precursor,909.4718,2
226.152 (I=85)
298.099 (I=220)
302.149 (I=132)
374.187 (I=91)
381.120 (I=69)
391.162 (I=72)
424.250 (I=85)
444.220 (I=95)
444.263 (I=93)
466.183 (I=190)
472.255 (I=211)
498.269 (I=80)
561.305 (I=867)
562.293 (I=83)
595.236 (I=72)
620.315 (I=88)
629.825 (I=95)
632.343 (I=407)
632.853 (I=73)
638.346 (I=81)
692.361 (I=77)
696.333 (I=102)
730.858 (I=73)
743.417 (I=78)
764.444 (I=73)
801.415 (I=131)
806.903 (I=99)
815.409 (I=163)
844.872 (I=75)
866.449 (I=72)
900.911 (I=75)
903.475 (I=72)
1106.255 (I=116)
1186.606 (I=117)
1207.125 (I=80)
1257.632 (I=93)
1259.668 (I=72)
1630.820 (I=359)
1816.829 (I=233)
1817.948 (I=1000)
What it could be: {"HC(+57.02)PAPKPEAVVAPFGAVA": "fairly high, 90%"}
Formula: C83H128N22O22S
Theoretical neutral mass: 1816.9294 Da
Precursor mass error: -0.2 ppm
Bond coverage: 5 of 17
Fragment assignments: parent at 1817.948 | y6 at 561.305 | y7 at 632.343 | b2 at 298.099 | internal PFGAV at 472.255 | b4 at 466.183 | b16++ at 815.409 | internal PFG at 302.149 | b11 at 1186.606 | b16-NH3++ at 806.903 | b12 at 1257.632 | b12-H2O++ at 620.315

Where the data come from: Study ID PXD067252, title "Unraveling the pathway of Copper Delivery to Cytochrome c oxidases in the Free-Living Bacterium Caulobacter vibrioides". The material is from Caulobacter vibrioides NA1000. Conditions of this sample: strain: NA1000; material: whole cells. Proteins were subjected to digestion with trypsin. Data were collected on timsTOF Pro.